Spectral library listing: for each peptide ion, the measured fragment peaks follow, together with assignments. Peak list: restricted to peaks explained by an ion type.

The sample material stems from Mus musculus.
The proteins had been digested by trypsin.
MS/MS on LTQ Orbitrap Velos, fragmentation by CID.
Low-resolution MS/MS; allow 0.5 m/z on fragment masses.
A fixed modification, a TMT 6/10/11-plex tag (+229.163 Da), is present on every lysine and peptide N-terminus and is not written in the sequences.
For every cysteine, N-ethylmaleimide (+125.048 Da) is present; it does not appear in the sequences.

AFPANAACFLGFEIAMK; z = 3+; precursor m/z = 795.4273
376.23/132 "y1"
377.22/20 "y1 13C"
507.36/209 "y2"
508.24/81 "y2 13C"
551.02/37 "b8++"
578.32/133 "y3"
579.42/41 "y3 13C"
624.36/37 "b9++"
681.11/103 "b10++"
691.43/49 "y4"
692.32/20 "y4 13C"
709.47/182 "b11++"
782.86/47 "b12++"
820.51/30 "y5"
847.68/254 "b13++"
872.46/18 "b7"
904.28/324 "b14++"
939.85/999 "b15++"
967.57/13 "y6"
1005.34/204 "b16++"
1024.59/37 "y7"
1025.55/17 "y7 13C"
1100.59/15 "b8"
1247.49/23 "b9"
Confidence in the match: near certain